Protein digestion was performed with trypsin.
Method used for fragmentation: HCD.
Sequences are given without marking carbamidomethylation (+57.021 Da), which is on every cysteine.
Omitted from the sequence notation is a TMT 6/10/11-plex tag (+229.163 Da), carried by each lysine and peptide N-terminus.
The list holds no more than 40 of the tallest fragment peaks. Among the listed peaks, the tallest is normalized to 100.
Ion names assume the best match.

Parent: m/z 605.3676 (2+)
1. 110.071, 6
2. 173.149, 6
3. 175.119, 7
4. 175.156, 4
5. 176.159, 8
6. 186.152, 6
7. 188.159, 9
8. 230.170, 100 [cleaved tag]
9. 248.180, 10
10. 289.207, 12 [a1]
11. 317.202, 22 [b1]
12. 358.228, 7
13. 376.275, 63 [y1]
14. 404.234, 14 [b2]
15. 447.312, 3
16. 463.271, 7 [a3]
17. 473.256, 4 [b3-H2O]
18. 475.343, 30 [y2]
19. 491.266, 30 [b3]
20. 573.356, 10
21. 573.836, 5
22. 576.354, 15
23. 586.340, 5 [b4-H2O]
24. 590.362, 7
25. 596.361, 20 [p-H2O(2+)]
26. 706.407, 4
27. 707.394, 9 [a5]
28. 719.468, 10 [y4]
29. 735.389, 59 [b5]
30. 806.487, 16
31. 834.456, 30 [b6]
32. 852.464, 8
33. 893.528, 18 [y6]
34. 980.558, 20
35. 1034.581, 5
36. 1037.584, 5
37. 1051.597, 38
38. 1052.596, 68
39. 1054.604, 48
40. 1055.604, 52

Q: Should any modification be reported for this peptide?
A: Modifications to report: none.

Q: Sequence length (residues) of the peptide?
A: 7 residues long.

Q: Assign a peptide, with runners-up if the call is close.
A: SSSLMVK (very likely)

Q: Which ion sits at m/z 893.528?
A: The signal at m/z 893.528 is annotated y6: the last 6 residues (SSLMVK), charge 1+.